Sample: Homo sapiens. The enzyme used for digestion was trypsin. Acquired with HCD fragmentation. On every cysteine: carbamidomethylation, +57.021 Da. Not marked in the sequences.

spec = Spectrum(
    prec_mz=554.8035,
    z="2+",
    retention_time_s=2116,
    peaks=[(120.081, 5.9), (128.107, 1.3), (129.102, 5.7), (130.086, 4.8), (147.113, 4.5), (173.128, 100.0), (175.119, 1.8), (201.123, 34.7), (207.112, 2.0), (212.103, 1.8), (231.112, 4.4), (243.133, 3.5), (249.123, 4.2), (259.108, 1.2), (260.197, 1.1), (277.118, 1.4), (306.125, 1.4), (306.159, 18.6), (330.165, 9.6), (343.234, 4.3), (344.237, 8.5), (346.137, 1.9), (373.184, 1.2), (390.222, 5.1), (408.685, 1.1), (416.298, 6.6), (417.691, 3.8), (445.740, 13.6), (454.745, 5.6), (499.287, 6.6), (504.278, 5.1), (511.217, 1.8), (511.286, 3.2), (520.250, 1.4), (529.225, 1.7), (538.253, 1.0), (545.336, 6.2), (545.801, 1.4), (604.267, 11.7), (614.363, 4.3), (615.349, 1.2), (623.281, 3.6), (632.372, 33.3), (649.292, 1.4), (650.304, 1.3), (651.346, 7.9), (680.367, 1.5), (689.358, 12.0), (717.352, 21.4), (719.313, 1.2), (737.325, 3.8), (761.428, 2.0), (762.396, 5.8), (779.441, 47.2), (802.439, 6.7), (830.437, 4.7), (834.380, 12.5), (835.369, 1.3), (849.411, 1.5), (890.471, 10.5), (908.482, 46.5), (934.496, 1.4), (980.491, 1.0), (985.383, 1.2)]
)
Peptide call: SLEFSERLK (0.99)
Theoretical neutral mass: 1107.5924 Da | Mass error: +0.0 ppm | Intensity explained: 68% | Cleavages seen: 8 of 8 | Source protein: cAMP-dependent protein kinase type II-beta regulatory subunit (PRKAR2B, P31323) | Location: 279-287 | Precursor neutral mass: 1107.592 Da | Order not fixed by the main ion series: none
Marked peaks: 120.081 = Imm-F, 129.102 = y1-H2O, 130.086 = y1-NH3, 147.113 = y1, 173.128 = a2, 201.123 = b2, 243.133 = int LE, 249.123 = int EF-CO, 259.108 = int EF-H2O, 260.197 = y2, 277.118 = int EF, 330.165 = b3, 390.222 = y6++, 416.298 = y3, 445.740 = y7-H2O++, 454.745 = y7++, 511.286 = y8++, 520.250 = int FSER, 545.336 = y4, 545.801 = prec-H2O++, 614.363 = y5-H2O, 615.349 = y5-NH3, 632.372 = y5, 761.428 = y6-H2O, 779.441 = y6, 849.411 = b7, 890.471 = y7-H2O, 908.482 = y7
Looks chimeric with: RSESSGILPNTTDMR (3+), giving 175.119 = y1, 306.159 = y2, 373.184 = b3, 604.267 = b6, 623.281 = y5, 717.352 = b7, 737.325 = y6, 830.437 = b8, 834.380 = y7